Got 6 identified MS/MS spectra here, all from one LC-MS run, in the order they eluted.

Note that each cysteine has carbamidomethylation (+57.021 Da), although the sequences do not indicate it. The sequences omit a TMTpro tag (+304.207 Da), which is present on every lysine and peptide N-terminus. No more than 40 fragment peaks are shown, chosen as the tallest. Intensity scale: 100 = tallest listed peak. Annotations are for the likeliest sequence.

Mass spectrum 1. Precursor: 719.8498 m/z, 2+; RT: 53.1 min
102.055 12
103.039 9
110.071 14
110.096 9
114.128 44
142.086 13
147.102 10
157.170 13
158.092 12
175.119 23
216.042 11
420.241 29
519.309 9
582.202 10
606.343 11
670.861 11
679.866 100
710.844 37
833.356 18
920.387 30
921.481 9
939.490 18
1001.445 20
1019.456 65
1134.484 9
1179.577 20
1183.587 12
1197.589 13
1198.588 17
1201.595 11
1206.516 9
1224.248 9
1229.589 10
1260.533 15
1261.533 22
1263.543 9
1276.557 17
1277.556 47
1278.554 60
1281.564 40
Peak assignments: 158.092 y1-NH3 | 175.119 y1 | 216.042 immonium Y(ph) | 420.241 b1 | 519.309 b2 | 606.343 b3 | 670.861 precursor-H3PO4++ | 710.844 precursor-H2O++ | 833.356 y7 | 920.387 y8 | 1001.445 y9-H2O | 1019.456 y9
Likeliest peptide: DVSLGTY(ph)GSR - fairly high, 85%
From protein: 182 kDa tankyrase-1-binding protein (TNKS1BP1, Q9C0C2)
Taxon: Homo sapiens

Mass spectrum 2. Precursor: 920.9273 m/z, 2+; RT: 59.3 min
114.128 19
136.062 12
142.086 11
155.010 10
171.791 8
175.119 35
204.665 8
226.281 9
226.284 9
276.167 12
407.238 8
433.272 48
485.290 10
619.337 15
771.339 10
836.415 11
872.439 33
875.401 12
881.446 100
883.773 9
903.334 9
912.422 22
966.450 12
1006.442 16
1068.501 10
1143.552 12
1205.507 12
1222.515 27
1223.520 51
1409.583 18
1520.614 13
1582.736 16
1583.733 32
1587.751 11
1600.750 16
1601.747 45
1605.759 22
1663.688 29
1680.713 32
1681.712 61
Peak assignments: 175.119 y1 | 276.167 y2 | 433.272 b1 | 619.337 b3 | 875.401 y7 | 912.422 precursor-NH3++ | 966.450 b6 | 1006.442 y8 | 1222.515 y10
Likeliest peptide: QADSEMTGY(ph)VVTR - high, 99%
From protein: Mitogen-activated protein kinase 12 (MAPK12, P53778)
Taxon: Homo sapiens

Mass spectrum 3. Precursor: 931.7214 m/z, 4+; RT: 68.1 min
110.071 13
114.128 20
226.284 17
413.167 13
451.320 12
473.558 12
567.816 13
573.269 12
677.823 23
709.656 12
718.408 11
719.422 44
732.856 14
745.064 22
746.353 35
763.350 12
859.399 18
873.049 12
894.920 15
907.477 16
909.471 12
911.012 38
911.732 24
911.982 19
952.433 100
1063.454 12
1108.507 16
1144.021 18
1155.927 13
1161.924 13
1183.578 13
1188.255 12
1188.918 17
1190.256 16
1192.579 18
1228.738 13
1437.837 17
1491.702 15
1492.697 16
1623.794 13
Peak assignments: 110.071 immonium H | 413.167 PEAD internal | 451.320 y1 | 573.269 b11+++ | 677.823 b8++ | 719.422 y6++ | 745.064 y15+++ | 746.353 b9++ | 859.399 b11++ | 894.920 b12++ | 911.012 y11++ | 952.433 b13++ | 1108.507 b17++ | 1144.021 b18++ | 1437.837 y6 | 1491.702 b9 | 1492.697 b9 isotope
Likeliest peptide: YCRPESQEHPEADPGSAAPY(ph)LKTK - fairly high, 85%
From protein: Signal transducer and activator of transcription 3 (STAT3, P40763)
Taxon: Homo sapiens

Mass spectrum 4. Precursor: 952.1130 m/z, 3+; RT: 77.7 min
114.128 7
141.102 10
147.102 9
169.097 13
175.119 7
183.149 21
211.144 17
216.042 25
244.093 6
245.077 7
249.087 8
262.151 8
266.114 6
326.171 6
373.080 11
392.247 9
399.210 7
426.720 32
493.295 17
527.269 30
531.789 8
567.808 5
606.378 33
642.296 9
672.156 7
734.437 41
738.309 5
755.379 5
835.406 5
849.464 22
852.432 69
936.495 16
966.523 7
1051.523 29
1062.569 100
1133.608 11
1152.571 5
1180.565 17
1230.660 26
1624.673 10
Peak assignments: 141.102 PA-CO internal | 169.097 PA internal | 175.119 y1 | 183.149 PL-CO internal | 211.144 PL internal | 216.042 immonium Y(ph) | 244.093 QD internal | 245.077 DE internal | 262.151 y2 | 326.171 PLD internal | 373.080 EY(ph) internal | 392.247 b1 | 399.210 y3 | 426.720 y7++ | 493.295 b2 | 527.269 y4 | 531.789 y9++ | 606.378 b3 | 642.296 y5 | 734.437 b4 | 755.379 y6 | 835.406 y7-NH3 | 849.464 b5 | 852.432 y7 | 936.495 b6 | 1051.523 b7 | 1062.569 y9 | 1133.608 y10 | 1152.571 a8 | 1180.565 b8 | 1230.660 y11 | 1624.673 b11
Likeliest peptide: STLQDSDEY(ph)SNPAPLPLDQHSR - fairly high, 90% or STLQDSDEYS(ph)NPAPLPLDQHSR - very low, 5%
From protein: Leupaxin (LPXN, O60711)
Taxon: Homo sapiens

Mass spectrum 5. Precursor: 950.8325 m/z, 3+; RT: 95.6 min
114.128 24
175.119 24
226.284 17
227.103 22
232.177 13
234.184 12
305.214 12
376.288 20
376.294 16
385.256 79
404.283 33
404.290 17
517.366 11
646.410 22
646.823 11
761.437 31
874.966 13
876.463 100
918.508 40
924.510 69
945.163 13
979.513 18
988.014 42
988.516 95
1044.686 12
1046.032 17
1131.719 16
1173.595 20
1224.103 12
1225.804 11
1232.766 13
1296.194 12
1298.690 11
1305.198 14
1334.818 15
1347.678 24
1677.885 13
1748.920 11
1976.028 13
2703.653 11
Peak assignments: 175.119 y1 | 227.103 PE internal | 305.214 intact tag | 376.288 a1 | 385.256 y3 | 404.283 b1 | 517.366 b2 | 646.410 b3 | 761.437 b4 | 874.966 y13++ | 876.463 b5 | 945.163 precursor-NH3+++ | 988.014 y15++ | 988.516 y15++ isotope | 1044.686 y7 | 1131.719 y8 | 1173.595 b8 | 1224.103 y19++ | 1232.766 y9 | 1677.885 y12 | 1748.920 y13
Likeliest peptide: VLEDDPEATY(ph)TTSGGKIPIR - high, 98%
From protein: Ephrin type-A receptor 2 (EPHA2, P29317)
Taxon: Homo sapiens

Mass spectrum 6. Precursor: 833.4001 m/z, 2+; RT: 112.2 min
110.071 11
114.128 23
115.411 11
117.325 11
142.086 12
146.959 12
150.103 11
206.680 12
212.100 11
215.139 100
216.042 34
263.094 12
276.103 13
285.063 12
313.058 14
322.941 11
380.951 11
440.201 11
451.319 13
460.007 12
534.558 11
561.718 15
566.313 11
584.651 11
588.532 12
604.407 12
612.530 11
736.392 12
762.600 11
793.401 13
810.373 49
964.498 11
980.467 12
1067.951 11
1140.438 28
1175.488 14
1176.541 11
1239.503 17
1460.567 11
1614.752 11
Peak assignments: 215.139 y2 | 216.042 immonium Y(ph) | 810.373 b5 | 1140.438 b7 | 1239.503 b8
Likeliest peptide: SCGSNSY(ph)VLVPV - fairly high, 90%
From protein: Fractalkine (CX3CL1, P78423)
Taxon: Homo sapiens

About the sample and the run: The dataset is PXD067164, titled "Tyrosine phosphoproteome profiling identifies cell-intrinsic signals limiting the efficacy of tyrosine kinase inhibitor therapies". The sample was obtained from Homo sapiens. Conditions of this sample: material: cultured cancer cells; medium: RPMI-1640 with 10% FBS; extract: phosphotyrosine peptide immunoprecipitation then Fe-NTA enrichment. The peptides result from digestion with trypsin. Instrument used: Orbitrap Exploris 480. Fragmentation used: HCD.